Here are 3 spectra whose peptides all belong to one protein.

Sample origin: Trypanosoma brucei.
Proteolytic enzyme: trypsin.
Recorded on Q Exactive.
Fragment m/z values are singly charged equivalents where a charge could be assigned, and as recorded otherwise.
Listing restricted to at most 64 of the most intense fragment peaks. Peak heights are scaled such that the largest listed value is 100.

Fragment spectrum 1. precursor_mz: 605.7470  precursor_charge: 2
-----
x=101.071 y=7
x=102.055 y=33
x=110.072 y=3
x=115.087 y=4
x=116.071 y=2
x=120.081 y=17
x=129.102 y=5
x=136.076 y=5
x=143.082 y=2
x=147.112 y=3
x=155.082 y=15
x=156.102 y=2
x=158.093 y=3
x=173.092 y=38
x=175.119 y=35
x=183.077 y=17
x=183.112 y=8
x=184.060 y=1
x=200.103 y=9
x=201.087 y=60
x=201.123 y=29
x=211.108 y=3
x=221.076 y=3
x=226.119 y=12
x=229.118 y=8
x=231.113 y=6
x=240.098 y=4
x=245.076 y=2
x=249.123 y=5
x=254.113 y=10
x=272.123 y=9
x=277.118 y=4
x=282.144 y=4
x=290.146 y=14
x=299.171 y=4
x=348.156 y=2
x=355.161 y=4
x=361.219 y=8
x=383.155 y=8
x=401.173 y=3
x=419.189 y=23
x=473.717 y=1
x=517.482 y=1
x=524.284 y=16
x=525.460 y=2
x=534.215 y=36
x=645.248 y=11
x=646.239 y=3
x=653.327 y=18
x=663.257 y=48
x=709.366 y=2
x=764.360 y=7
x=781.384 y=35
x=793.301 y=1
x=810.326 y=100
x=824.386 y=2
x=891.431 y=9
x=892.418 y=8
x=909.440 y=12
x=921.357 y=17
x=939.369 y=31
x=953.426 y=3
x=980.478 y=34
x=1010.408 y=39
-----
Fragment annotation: 175.119 y(1) +R, 290.146 y(2) +D, 419.189 y(3) +E, 534.215 y(4) +D, 663.257 y(5) +E, 810.326 y(6) +F, 939.369 y(7) +E, 1010.408 y(8) +A, 201.087 b(2) +EA, 272.123 b(3) +A, 158.093 y(1)-NH3, 645.248 y(5)-H2O, 793.301 y(6)-NH3, 183.077 b(2)-H2O, 254.113 b(3)-H2O, 383.155 b(4)-H2O, 102.055 a(1), 173.092 a(2), 115.087 internal AA-CO, 143.082 internal AA, 245.076 internal ED, 249.123 internal EF-CO, 277.118 internal EF, 348.156 internal AEF, 120.081 imm F
Interpretation: EAAEFEDEDR (0.99)

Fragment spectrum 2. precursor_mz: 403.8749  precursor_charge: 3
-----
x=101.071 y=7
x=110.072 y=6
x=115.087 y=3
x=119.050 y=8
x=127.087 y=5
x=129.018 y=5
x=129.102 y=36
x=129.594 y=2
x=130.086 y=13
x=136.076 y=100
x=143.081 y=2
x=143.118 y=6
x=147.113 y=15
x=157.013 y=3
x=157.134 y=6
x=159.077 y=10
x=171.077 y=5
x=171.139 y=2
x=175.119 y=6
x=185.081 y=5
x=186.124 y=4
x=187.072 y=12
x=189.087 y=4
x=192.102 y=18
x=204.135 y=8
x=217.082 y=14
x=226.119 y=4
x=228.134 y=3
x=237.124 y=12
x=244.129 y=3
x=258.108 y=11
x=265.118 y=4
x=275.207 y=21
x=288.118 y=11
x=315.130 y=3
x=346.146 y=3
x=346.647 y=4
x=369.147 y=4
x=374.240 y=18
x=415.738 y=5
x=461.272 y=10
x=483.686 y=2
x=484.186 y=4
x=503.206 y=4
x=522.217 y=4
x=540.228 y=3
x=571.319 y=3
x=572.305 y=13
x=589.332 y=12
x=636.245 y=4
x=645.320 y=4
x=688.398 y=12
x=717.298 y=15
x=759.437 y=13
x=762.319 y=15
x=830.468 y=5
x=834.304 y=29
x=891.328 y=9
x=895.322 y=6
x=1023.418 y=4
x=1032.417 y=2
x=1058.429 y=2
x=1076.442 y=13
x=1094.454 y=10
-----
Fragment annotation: 147.113 y(1) +K, 275.207 y(2) +K, 461.272 y(4) +AD, 589.332 y(5) +Q, 688.398 y(6) +V, 759.437 y(7) +A, 830.468 y(8) +A, 415.738 y(8)++, 265.118 b(2) +YT, 522.217 b(5) +DAA, 129.102 y(1)-H2O, 130.086 y(1)-NH3, 129.594 y(2)-NH3++, 571.319 y(5)-H2O, 572.305 y(5)-NH3, 237.124 a(2), 258.108 internal DAA, 288.118 internal TDA, 315.130 internal QAD, 101.071 imm Q, 136.076 imm Y
Interpretation: YTDAAVQADKK (0.99)

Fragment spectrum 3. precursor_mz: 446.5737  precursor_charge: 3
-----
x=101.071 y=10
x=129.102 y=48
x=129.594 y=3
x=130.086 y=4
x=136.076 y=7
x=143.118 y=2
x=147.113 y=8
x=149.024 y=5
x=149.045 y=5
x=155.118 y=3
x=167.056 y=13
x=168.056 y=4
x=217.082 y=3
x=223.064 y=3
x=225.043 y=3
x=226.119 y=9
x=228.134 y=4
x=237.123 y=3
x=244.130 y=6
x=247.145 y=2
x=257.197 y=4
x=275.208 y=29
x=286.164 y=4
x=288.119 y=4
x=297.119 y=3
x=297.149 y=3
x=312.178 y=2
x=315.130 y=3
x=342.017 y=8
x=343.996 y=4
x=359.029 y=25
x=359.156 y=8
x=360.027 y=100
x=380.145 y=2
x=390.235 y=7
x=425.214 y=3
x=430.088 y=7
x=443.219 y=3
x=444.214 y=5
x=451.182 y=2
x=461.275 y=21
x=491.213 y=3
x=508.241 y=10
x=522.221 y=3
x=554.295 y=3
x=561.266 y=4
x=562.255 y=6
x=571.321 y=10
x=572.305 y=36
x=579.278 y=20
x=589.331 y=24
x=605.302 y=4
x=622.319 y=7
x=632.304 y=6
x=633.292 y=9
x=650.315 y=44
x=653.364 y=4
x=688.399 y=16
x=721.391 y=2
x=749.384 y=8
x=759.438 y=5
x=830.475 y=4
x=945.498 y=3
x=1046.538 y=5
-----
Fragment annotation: 147.113 y(1) +K, 275.208 y(2) +K, 390.235 y(3) +D, 461.275 y(4) +A, 589.331 y(5) +Q, 688.399 y(6) +V, 759.438 y(7) +A, 830.475 y(8) +A, 945.498 y(9) +D, 508.241 b(4), 579.278 b(5) +A, 650.315 b(6) +A, 749.384 b(7) +V, 129.102 y(1)-H2O, 130.086 y(1)-NH3, 257.197 y(2)-H2O, 129.594 y(2)-NH3++, 571.321 y(5)-H2O, 572.305 y(5)-NH3, 286.164 y(5)-H2O++, 491.213 b(4)-NH3, 561.266 b(5)-H2O, 562.255 b(5)-NH3, 632.304 b(6)-H2O, 633.292 b(6)-NH3, 622.319 a(6), 721.391 a(7), 217.082 internal TD, 228.134 internal VQ, 244.130 internal DK, 288.119 internal TDA, 315.130 internal QAD, 359.156 internal TDAA, 380.145 internal YTD, 451.182 internal YTDA, 101.071 imm Q, 136.076 imm Y
Interpretation: KYTDAAVQADKK (0.99)

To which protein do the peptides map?
Glucose-regulated protein 78, putative (Tb11.02.5450, Q384Q5).

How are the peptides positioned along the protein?
KYTDAAVQADKK (105-116), YTDAAVQADKK (106-116), EAAEFEDEDR (547-556).

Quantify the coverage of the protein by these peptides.
22/653 residues (3%).